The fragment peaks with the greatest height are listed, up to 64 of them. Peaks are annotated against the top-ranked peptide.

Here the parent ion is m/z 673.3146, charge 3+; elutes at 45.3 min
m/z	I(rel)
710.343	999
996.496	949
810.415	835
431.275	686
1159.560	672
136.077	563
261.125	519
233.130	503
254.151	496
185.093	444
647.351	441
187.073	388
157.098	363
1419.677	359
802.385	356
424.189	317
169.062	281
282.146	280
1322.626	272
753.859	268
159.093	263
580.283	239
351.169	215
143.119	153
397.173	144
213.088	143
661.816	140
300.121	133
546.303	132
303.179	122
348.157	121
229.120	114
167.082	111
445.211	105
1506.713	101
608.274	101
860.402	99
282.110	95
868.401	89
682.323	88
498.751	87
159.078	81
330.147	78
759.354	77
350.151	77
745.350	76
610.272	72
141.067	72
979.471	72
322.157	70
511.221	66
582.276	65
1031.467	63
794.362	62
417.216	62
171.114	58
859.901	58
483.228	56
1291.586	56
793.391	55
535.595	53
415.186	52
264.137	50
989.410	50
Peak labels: y3 +QRK 431.275, y4 +D 546.303, y5 +T 647.351, y6 +Y 810.415, y7 +W 996.496, y7(2+) 498.751, y8 +Y 1159.560, y8(2+) 580.283, y9 +Y 1322.626, y9(2+) 661.816, y10 +P 1419.677, y10(2+) 710.343, y11 +S 1506.713, y11(2+) 753.859, y12(2+) +P 802.385, y13(2+) +D 859.901, b2 +EG 187.073, b4 +ID 415.186, y6-17 793.391, y7-17 979.471, y11-17(2+) 745.350, b2-18 169.062, b3-18 282.146, b4-18 397.173, a2 159.078, int. GI-28 143.119, int. PS-28 157.098, int. PS-18 167.082, int. GI 171.114, int. PS 185.093, int. DP 213.088, int. ID 229.120, int. PY-28 233.130, int. PY 261.125, int. DPS-18 282.110, int. DPS 300.121, int. YW-28 322.157, int. SPY-18 330.147, int. SPY 348.157, int. YW 350.151, int. PYY 424.189, int. PSPY 445.211, int. SPYY 511.221, int. PSPYY 608.274, int. PYYW 610.272, imm. Y 136.077, imm. W 159.093, y13(2+) 13C 860.402
Possible sequences:
* EGIDPSPYYWYTDQRK	near certain
Modified residues: none
Formula: C93H128N22O29
Explained intensity: 88%
Bonds covered: 12 of 15
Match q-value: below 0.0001
Species: Trichoplusia ni
Measured neutral mass: 2016.922 Da

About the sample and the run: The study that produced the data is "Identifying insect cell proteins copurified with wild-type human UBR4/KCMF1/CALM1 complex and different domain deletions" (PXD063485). The sample material stems from Trichoplusia ni. Experimental condition: strain: High Five cells; material: purified recombinant human UBR4/KCMF1/CALM1 complex with copurified insect proteins; extract: HisTrap affinity and size-exclusion purification. Proteins were cut into peptides with trypsin. The instrument was Orbitrap Exploris 480, and the fragmentation method was HCD.